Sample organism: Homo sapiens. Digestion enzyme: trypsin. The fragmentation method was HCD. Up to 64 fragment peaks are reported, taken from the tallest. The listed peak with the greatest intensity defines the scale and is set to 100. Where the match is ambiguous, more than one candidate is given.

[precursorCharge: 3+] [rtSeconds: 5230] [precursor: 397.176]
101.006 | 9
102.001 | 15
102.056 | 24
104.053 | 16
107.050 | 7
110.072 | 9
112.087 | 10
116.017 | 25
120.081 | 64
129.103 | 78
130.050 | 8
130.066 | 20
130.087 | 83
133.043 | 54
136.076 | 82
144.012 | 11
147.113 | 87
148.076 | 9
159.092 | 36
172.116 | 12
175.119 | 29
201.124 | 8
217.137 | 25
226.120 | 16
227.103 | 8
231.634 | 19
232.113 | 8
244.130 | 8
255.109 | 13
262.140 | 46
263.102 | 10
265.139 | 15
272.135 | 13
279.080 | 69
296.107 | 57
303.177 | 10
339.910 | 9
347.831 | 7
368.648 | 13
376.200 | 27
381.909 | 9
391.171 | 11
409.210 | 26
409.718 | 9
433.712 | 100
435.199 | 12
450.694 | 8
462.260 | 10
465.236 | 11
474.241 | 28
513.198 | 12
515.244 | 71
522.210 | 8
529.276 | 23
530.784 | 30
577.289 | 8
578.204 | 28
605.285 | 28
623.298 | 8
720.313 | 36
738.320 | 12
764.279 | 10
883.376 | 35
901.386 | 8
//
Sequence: C[Carbamidomethyl]YDRWFDK
Confidence: near certain, 99%
Molecular formula: C54H72N14O15S
Calculated monoisotopic mass: 1188.5022 Da
Cleavages seen: 6 of 7
Stretches of unproven order: R4-W5
Marked peaks: 112.087 immonium R-NH3; 120.081 immonium F; 129.103 y1-H2O; 130.087 y1-NH3; 133.043 a1; 136.076 immonium Y; 147.113 y1; 159.092 immonium W; 244.130 y2-H2O; 262.140 y2; 263.102 int. FD; 272.135 int. DR; 296.107 a2; 376.200 y5^2+; 391.171 p-H2O^3+; 409.210 y3; 433.712 y6^2+; 435.199 int. YDR; 513.198 b7-H2O^2+; 515.244 y7^2+; 522.210 b7^2+; 578.204 b4-NH3; 605.285 int. DRWF; 764.279 b5-NH3